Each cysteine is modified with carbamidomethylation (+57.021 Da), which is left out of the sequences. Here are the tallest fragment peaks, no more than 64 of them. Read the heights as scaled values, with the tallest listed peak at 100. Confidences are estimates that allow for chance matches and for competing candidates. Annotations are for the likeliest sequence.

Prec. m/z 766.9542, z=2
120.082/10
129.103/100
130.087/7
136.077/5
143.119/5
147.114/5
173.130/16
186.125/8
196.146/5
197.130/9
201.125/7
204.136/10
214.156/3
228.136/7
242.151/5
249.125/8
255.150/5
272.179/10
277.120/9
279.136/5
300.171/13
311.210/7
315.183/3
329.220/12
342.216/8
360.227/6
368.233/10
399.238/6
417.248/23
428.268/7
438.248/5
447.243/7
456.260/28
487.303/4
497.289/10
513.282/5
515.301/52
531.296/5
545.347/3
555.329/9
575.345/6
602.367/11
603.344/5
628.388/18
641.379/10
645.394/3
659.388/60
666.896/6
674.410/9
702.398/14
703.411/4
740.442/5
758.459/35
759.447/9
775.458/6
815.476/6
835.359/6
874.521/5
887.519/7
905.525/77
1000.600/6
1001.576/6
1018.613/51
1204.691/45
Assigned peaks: immonium F = 120.082, y1-H2O = 129.103, y1-NH3 = 130.087, y1 = 147.114, a2 = 173.130, y2-H2O = 186.125, b2 = 201.125, y2 = 204.136, int(WI-CO) = 272.179, int(WI) = 300.171, b3-H2O = 311.210, int(KW) = 315.183, b3 = 329.220, y4-H2O = 342.216, y4 = 360.227, y5 = 417.248, int(LKW) = 428.268, int(WIF) = 447.243, a4 = 487.303, b4-H2O = 497.289, b4 = 515.301, y6 = 545.347, y7 = 602.367, b5 = 628.388, y8 = 659.388, y13 2+ = 666.896, y9 = 758.459, b6 = 775.458, b7 = 874.521, y10 = 905.525, y11-NH3 = 1001.576, y11 = 1018.613, y12 = 1204.691
Candidate peptides:
#1 SLKWIFVGGKGGVGK (confidence 0.99)
Modifications: none | Chemical formula: C73H117N19O17 | Calculated monoisotopic mass: 1531.8875 Da | Bonds covered: 12 of 14 | Taxon: Homo sapiens | Measured neutral mass: 1531.894 Da

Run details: The sample under study is from Homo sapiens. Protein digestion was performed with trypsin. Spectra were acquired by HCD fragmentation.